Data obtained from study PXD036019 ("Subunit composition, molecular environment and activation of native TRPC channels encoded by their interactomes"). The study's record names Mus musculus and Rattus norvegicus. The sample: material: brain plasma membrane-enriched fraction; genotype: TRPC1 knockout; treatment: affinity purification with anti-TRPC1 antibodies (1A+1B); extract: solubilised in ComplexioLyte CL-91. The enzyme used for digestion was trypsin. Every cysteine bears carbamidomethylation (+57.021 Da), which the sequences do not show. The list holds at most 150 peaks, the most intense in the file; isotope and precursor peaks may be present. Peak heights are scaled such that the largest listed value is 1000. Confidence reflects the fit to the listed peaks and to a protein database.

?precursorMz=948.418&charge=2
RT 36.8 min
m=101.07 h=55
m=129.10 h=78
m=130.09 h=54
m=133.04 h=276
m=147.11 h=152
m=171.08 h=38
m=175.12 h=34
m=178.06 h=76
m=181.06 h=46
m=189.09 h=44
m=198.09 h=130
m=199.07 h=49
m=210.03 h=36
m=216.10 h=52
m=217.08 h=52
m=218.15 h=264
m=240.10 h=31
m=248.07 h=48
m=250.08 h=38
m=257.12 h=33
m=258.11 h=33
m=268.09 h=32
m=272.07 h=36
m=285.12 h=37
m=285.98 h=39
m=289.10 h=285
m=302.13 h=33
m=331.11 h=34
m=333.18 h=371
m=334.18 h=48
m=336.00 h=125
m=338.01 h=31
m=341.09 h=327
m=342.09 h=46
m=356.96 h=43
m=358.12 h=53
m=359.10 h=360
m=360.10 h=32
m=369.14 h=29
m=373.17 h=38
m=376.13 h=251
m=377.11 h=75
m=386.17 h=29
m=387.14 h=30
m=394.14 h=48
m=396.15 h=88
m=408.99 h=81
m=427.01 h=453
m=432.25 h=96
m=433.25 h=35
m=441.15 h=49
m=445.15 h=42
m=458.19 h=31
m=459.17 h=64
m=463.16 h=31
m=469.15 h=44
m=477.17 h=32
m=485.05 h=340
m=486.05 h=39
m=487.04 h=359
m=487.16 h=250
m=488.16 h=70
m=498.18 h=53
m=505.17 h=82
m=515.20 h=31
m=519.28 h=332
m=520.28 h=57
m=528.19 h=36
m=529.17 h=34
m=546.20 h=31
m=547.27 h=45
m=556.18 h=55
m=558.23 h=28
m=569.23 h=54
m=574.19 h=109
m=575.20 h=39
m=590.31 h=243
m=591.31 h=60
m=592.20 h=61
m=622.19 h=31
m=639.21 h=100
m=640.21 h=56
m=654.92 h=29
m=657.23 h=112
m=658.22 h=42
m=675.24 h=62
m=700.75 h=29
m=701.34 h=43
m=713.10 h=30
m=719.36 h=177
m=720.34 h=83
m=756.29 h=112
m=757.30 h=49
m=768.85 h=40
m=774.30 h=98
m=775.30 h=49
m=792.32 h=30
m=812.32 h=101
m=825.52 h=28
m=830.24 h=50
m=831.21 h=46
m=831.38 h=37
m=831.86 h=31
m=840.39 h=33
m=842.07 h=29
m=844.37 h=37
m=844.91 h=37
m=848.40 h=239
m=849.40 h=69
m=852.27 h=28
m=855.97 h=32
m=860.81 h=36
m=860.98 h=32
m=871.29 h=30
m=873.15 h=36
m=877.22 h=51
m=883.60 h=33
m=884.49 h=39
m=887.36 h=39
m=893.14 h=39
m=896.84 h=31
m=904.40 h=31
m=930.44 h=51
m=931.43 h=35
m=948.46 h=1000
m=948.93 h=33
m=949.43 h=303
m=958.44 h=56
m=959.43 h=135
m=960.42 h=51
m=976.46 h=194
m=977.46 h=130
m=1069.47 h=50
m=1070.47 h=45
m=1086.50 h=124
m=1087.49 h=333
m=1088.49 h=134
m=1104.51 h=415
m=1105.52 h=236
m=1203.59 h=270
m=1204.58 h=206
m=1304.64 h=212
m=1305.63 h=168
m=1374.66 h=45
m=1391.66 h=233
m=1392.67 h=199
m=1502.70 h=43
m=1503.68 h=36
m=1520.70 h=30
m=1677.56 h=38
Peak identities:
  147.11 y1 +K
  218.15 y2 +A
  333.18 y3 +D
  432.25 y4 +V
  519.28 y5 +S
  590.31 y6 +A
  719.36 y7 +E
  848.40 y8 +E
  976.46 y9 +Q
  1104.51 y10 +Q
  1203.59 y11 +V
  1304.64 y12 +T
  1391.66 y13 +S
  840.39 y15^2 +CQ
  217.08 b2 +ES
  377.11 b3 +C
  505.17 b4 +Q
  592.20 b5 +S
  792.32 b7 +TV
  129.10 y1-H2O
  130.09 y1-NH3
  831.38 y8-NH3
  958.44 y9-H2O
  959.43 y9-NH3
  1086.50 y10-H2O
  1087.49 y10-NH3
  1502.70 y14-NH3
  831.86 y15-NH3^2
  199.07 b2-H2O
  359.10 b3-H2O
  487.16 b4-H2O
  574.19 b5-H2O
  675.24 b6-H2O
  774.30 b7-H2O
  189.09 a2
  477.17 a4
  198.09 internal-QS-H2O
  216.10 internal-QS
  240.10 internal-QE-H2O
  248.07 internal-SC
  257.12 internal-QQ
  258.11 internal-QE
  289.10 internal-CQ
  302.13 internal-SVD
  358.12 internal-SCQ-H2O
  373.17 internal-ASVD
  376.13 internal-SCQ
  386.17 internal-QQE
  458.19 internal-QEEA
  463.16 internal-SCQS
  515.20 internal-QQEE
  101.07 imm(Q)
  133.04 imm(C(cam))
  334.18 y3 M+1
  360.10 b3-H2O M+1
  433.25 y4 M+1
  488.16 b4-H2O M+1
  520.28 y5 M+1
  575.20 b5-H2O M+1
  591.31 y6 M+1
  775.30 b7-H2O M+1
  849.40 y8 M+1
  977.46 y9 M+1
  1088.49 y10-NH3 M+1
  1105.52 y10 M+1
  1204.58 y11 M+1
  1305.63 y12 M+1
  1392.67 y13 M+1
Proposed peptide: ESCQSTVQQEEASVDAK
ID confidence: 99%
Formula: C74H122N22O34S | Calculated monoisotopic mass: 1894.8215 Da | Matched intensity: 57% | From protein: RB1-inducible coiled-coil protein 1 (Rb1cc1, Q9ESK9) | Location: 280-296 | Neutral mass: 1894.821 Da